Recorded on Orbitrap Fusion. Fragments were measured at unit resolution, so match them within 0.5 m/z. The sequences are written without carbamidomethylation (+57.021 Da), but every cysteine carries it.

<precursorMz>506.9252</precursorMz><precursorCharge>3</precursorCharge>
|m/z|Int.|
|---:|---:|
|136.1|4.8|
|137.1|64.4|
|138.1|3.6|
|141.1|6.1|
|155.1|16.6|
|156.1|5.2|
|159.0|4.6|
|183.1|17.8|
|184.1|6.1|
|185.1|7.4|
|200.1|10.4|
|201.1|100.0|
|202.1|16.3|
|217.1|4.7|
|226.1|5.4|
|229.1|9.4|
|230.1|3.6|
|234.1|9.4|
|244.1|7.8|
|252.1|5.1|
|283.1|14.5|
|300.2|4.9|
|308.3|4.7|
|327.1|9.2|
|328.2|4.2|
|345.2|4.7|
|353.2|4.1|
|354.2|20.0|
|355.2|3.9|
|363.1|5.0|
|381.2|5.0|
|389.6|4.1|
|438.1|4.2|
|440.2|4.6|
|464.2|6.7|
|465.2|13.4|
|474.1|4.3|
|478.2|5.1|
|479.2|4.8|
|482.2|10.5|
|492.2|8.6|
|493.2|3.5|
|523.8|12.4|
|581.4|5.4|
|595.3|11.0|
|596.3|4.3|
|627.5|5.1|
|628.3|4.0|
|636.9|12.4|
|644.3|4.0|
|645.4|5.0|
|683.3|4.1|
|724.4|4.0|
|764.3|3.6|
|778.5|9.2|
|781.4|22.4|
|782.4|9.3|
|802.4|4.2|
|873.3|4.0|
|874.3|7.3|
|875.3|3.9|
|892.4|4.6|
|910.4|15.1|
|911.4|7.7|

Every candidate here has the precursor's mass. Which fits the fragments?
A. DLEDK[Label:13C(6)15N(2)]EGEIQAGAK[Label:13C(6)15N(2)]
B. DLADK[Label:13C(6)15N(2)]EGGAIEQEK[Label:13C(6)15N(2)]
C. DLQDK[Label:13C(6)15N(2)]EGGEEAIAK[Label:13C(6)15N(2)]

Option A, DLEDK[Label:13C(6)15N(2)]EGEIQAGAK[Label:13C(6)15N(2)]. b and y ions matched: 15 for A, 8 for B and 10 for C.

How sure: secure
Matched peaks: 137.1 [y1-H2O]; 155.1 [y1]; 201.1 [a2]; 226.1 [y2]; 229.1 [b2]; 283.1 [y3]; 354.2 [y4]; 355.2 [y4 iso1]; 464.2 [y5-H2O]; 465.2 [y5-NH3]; 482.2 [y5]; 523.8 [y10++]; 595.3 [y6]; 596.3 [y6 iso1]; 636.9 [y12-H2O++]; 724.4 [y7]; 781.4 [y8]; 782.4 [y8 iso1]; 892.4 [y9-H2O]; 910.4 [y9]; 911.4 [y9 iso1]